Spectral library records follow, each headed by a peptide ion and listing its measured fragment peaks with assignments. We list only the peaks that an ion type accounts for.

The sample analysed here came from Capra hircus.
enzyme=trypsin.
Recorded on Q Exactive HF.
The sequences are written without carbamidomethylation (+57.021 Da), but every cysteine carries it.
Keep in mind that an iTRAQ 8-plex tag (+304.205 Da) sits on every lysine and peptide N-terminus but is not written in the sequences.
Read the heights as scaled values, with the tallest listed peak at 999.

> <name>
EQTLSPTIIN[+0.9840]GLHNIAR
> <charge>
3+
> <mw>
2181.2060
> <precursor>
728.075
101.071 (62) Imm-Q
110.071 (320) Imm-H
157.096 (55) internal SP-CO
171.113 (191) internal GL
175.119 (234) y1
181.097 (264) internal PT-H2O
185.092 (55) internal SP
199.108 (188) internal PT
246.157 (82) y2
252.109 (70) internal HN
268.129 (128) internal SPT-H2O
286.140 (69) internal SPT
305.675 (175) y5++
359.240 (73) y3
365.191 (54) internal LHN
390.727 (71) y7++
422.213 (52) internal GLHN
434.251 (497) b1
448.241 (134) y8++
456.258 (51) y4-NH3
473.283 (210) y4
534.315 (59) a2
562.310 (471) b2
593.312 (54) y5-NH3
610.342 (187) y5
635.364 (80) a3
645.347 (328) b3-H2O
663.357 (615) b3
723.430 (70) y6
748.447 (109) a4
758.433 (108) b4-H2O
763.418 (87) y7-NH3
776.440 (392) b4
780.447 (879) y7
845.462 (320) b5-H2O
863.473 (534) b5
878.448 (174) y8-NH3
895.474 (999) y8
991.539 (58) y9-NH3
1008.559 (547) y9
1043.564 (208) b7-H2O
1061.574 (178) b7
1121.641 (118) y10
1222.693 (84) y11
1319.746 (115) y12
Conf.: 0.99